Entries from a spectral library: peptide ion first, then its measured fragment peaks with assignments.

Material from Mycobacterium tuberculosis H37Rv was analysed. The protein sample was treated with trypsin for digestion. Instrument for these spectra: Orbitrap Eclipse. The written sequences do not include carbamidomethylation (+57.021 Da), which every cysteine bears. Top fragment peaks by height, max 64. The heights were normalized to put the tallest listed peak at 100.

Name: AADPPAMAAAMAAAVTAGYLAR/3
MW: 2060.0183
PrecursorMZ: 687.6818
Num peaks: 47
115.024 3
115.086 4 a2+
119.037 3
119.049 6
133.064 10
133.086 4
139.373 3
175.121 4 y1+
181.659 17
209.060 6
209.154 6
211.145 5
258.110 5 b3+
303.774 4
313.191 4 int. AAAV
314.568 4
359.240 4 y3+
433.084 4
477.737 4
484.342 5
485.344 6
488.095 7
499.729 4
502.355 8
520.359 8
521.368 8
579.326 23 y5+
619.085 15
619.184 100
634.398 6
637.100 25
650.365 14 y6+
651.382 6
652.405 10
669.414 14
670.298 6
681.347 6
741.350 8
751.410 28 y7+
812.381 5
850.482 14 y8+
867.403 14 b10+
921.522 7 y9+
992.548 6 y10+
1063.603 5 y11+
1459.975 5
1895.152 4
Match probability: 99%

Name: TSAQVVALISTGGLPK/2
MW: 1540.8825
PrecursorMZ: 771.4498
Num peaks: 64
129.102 7 y1-H2O+
136.075 11
147.113 5 y1+
161.092 7 a2+
171.077 12 b2-H2O+
175.119 6
181.650 6
181.669 10
185.164 7
189.087 13 b2+
200.104 14 int. AQ
200.139 5 int. QV-CO
201.122 7 int. IS
228.135 8 int. QV
242.113 17 b3-H2O+
244.166 42 y2+
277.152 15
284.195 5 int. VAL
287.137 9 int. SAQ
299.172 13 int. AQV
359.121 16
370.174 6 b4-H2O+
386.203 6 int. SAQV
388.184 34 b4+
389.249 6
406.720 5
414.270 5 y4+
442.230 12
452.213 8
459.262 9
469.245 12 b5-H2O+
470.228 7 b5-NH3+
471.295 9 y5+
485.275 5
487.251 24 b5+
529.304 6
536.326 5
541.295 6
568.315 5 b6-H2O+
572.341 12 y6+
582.341 5
586.323 7 b6+
600.336 7
657.355 7 b7+
659.374 40 y7+
699.410 7
708.410 11
713.423 6
717.370 7
812.488 6
837.447 11
867.418 5
867.929 7
885.541 39 y9+
926.517 7
956.578 80 y10+
966.482 12
999.528 5
1055.647 100 y11+
1113.531 6
1154.714 40 y12+
1282.779 6 y13+
1283.766 6
1353.822 5 y14+
Match probability: 99%

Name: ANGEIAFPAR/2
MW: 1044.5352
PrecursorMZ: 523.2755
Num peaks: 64
110.071 20
120.081 19 imm. F
122.081 8
127.087 13
129.102 30
130.086 15
136.076 17
141.066 10
147.113 20
150.055 9
157.133 7
158.092 9 a2+
159.076 9
166.061 8
169.061 12 b2-NH3+
173.128 13
175.119 26 y1+
178.050 21
181.663 10
185.056 57
186.087 16 b2+
187.071 7
201.124 11
203.066 23
225.098 9 b3-H2O+
231.061 14
235.119 51
243.108 8 b3+
247.071 8
262.140 35
266.078 8
270.145 10
285.192 14
306.155 10
309.120 8
318.202 8
326.183 10 y3-NH3+
327.132 18
343.210 34 y3+
355.125 18 b4-NH3+
371.689 7
409.209 47
438.193 18
465.174 9
466.187 15
486.269 7
490.278 37 y4+
502.970 21
508.274 17
530.284 26
552.221 8
561.315 100 y5+
588.378 8
609.324 14
617.251 8
669.796 9
674.399 72 y6+
696.357 41
712.436 8
742.364 35
760.394 14
803.442 13 y7+
860.461 43 y8+
909.513 17
Match probability: 99%

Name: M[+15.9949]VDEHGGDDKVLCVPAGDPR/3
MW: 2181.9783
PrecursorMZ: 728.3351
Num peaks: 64
120.081 6
129.102 5
136.075 4
147.113 2
155.118 2
175.119 8 y1+
181.653 3
181.670 2
219.116 5 a2+
232.111 2
247.110 3 b2+
254.162 2 y2-H2O+
255.146 3 y2-NH3+
272.172 100 y2+
274.123 4 int. LC
319.173 2
341.146 20 int. PAGD
362.140 2 b3+
373.188 3
440.216 2
468.014 2
499.743 4
518.722 2
550.724 2 b10++
568.257 2
569.269 4
586.261 2
591.759 2
598.728 2
600.252 6 b11++
612.312 19 y6+
628.241 4 b5+
641.234 2
697.331 3
698.322 2
711.378 3 y7+
714.309 2
736.810 3 b13++
740.842 2
772.343 4
786.347 2 b14++
796.395 3
797.395 5
857.309 3 b8+
871.413 7 y8+
908.342 3 b9-CH4SO+
924.415 3
925.358 2
953.400 2
956.426 3 b18++
972.339 6 b9+
982.448 2
984.493 5 y9+
989.371 3
998.487 5
1040.494 3
1053.490 2
1100.432 3 b10+
1117.479 3
1151.405 2
1152.414 3
1154.547 4
1181.493 2 b11-H2O+
1199.518 2 b11+
Match probability: 99%

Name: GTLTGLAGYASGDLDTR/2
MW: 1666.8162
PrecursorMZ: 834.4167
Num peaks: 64
133.065 5
169.097 3
175.119 5 y1+
197.128 3 int. TL-H2O
215.139 5 int. TL
226.119 7
254.150 14 b3-H2O+
272.161 7 b3+
276.167 40 y2+
297.156 3
325.188 4
343.199 3 int. TGLA
355.197 5 b4-H2O+
357.249 4
373.208 6 b4+
391.192 4 y3+
394.209 6
412.219 9 b5-H2O+
430.230 4 b5+
441.271 3
465.246 4
480.282 3
483.257 5
497.307 4
504.278 13 y4+
507.292 6
515.317 4 a6+
525.304 13 b6-H2O+
535.292 6
543.314 3 b6+
569.331 3
578.330 4
596.341 12 b7-H2O+
614.351 4 b7+
619.311 3 y5+
653.360 4 b8-H2O+
661.331 4
676.327 11 y6+
715.583 3
763.358 22 y7+
796.951 4
797.444 5
816.411 5
839.733 3
881.002 3
881.493 3
897.453 4
898.468 3
906.468 3
953.774 5
954.114 4
954.446 3
997.457 25 y9+
1009.470 7
1009.808 9
1010.142 7
1025.486 14
1054.477 100 y10+
1125.513 84 y11+
1138.561 3
1139.564 4
1238.601 14 y12+
1295.615 28 y13+
1396.677 7 y14+
Match probability: 99%

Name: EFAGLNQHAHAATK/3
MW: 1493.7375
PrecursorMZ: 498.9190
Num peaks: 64
120.080 51 imm. F
129.102 28 y1-H2O+
130.086 15 y1-NH3+
136.075 38
143.118 13
147.112 22 y1+
181.060 34
215.139 37
216.098 43
226.118 20
231.113 88
240.098 15
243.134 21
247.107 13
248.160 23 y2+
249.123 53 a2+
258.108 16
259.108 12 b2-H2O+
265.118 27
293.113 22
297.156 14
319.197 17 y3+
330.146 20 b3-H2O+
373.203 14
377.709 100
390.235 19 y4+
421.172 33
423.719 12 y8-NH3++
450.725 16
458.261 41
461.960 14
471.732 13
472.229 14
478.987 30
484.768 16
485.262 33
489.250 45 y9++
493.773 11
527.294 23 y5+
529.299 39
545.316 28
545.788 12 y10++
546.300 17
549.292 17
558.295 18
565.792 14 y11-NH3++
574.303 60 y11++
598.332 32 y6+
608.304 12
609.822 42 y12++
617.302 16
639.826 36
640.328 49
657.348 21
674.357 52
695.341 15
719.342 13
735.389 36 y7+
745.396 91
754.410 71
830.405 23
858.471 48
969.516 12
986.540 22
Match probability: 99%